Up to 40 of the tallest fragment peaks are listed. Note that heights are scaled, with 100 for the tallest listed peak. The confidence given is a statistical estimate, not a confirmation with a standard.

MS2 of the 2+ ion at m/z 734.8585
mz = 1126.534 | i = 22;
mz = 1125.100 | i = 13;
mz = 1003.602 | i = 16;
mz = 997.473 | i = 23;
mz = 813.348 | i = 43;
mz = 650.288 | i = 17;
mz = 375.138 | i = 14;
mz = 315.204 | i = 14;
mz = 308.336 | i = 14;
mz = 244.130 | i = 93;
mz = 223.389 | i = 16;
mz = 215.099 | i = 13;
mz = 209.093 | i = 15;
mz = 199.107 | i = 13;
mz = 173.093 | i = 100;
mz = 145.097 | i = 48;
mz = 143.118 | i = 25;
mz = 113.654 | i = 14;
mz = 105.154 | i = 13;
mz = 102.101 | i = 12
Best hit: TAAVEALYSDMAAR
Posterior probability: 90%
Modifications: none | Bond coverage: 6 of 13 | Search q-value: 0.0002 | From protein: 60S ribosomal protein L20 (SMACR_04642, A0A8S8ZD50) | Species: Sordaria macrospora | Precursor neutral mass: 1467.702 Da | Order taken from the database: T1-A2, A6-L7, S9-R14
Fragment matches:
mz = 1126.534 | i = 22 | ion = y(10);
mz = 1125.100 | i = 13 | ion = unknown;
mz = 1003.602 | i = 16 | ion = unknown;
mz = 997.473 | i = 23 | ion = y(9);
mz = 813.348 | i = 43 | ion = y(7);
mz = 650.288 | i = 17 | ion = y(6);
mz = 375.138 | i = 14 | ion = unknown;
mz = 315.204 | i = 14 | ion = unknown;
mz = 308.336 | i = 14 | ion = unknown;
mz = 244.130 | i = 93 | ion = b(3);
mz = 223.389 | i = 16 | ion = unknown;
mz = 215.099 | i = 13 | ion = unknown;
mz = 209.093 | i = 15 | ion = unknown;
mz = 199.107 | i = 13 | ion = unknown;
mz = 173.093 | i = 100 | ion = b(2);
mz = 145.097 | i = 48 | ion = a(2);
mz = 143.118 | i = 25 | ion = unknown;
mz = 113.654 | i = 14 | ion = unknown;
mz = 105.154 | i = 13 | ion = unknown;
mz = 102.101 | i = 12 | ion = unknown

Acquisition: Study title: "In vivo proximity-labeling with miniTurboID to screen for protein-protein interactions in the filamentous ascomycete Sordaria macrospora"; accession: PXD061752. Sample origin: Sordaria macrospora. Sample conditions: material: mycelium, biotin affinity-enriched proteins; medium: Biomalt maize medium. Enzyme: trypsin. Data were collected on Q Exactive HF. The software merged each recognised isotope cluster into one peak at charge 1.